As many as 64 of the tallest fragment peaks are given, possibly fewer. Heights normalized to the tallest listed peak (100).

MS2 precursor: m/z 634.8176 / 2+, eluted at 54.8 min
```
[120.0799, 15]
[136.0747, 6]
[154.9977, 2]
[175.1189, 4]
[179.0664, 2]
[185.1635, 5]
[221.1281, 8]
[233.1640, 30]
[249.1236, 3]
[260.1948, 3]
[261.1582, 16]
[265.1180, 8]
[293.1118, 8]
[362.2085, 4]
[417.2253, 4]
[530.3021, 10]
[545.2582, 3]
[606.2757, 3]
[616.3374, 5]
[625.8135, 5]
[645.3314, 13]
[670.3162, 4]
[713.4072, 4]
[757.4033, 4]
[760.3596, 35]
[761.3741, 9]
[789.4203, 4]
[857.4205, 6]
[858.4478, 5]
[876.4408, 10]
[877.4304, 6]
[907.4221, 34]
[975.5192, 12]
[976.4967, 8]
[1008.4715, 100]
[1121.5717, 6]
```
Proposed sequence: FLTFDDLNQR
Certainty: 99%
Other contenders: -
Monoisotopic mass: 1267.6197 Da; Intensity explained: 71%; Cleavages seen: 8 of 9; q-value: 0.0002; Organism: Drosophila melanogaster; Residues the ladder does not order: N8-Q9
Explained peaks: 120.08 imm F, 175.12 y1, 221.13 int(TF-CO), 233.16 a2, 249.12 int(TF), 261.16 b2, 362.21 b3, 417.23 y3, 530.30 y4, 625.81 p-H2O++, 645.33 y5, 760.36 y6, 907.42 y7, 1008.47 y8, 1121.57 y9

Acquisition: organism=Drosophila melanogaster. S2 nuclear extract immunoprecipitated with antibody-coupled protein A Sepharose, SDS elution, TCA precipitation, SDC reduction/alkylation, trypsin digestion, SDB-RPS StageTip cleanup; nanoLC C18 reverse phase, Orbitrap Fusion Lumos, DDA with HCD. Conditions of this sample: strain: S2 cells; material: nuclear extract; extract: immunoprecipitation eluate. Cleavage enzyme: trypsin. Instrument for these spectra: Orbitrap Fusion Lumos.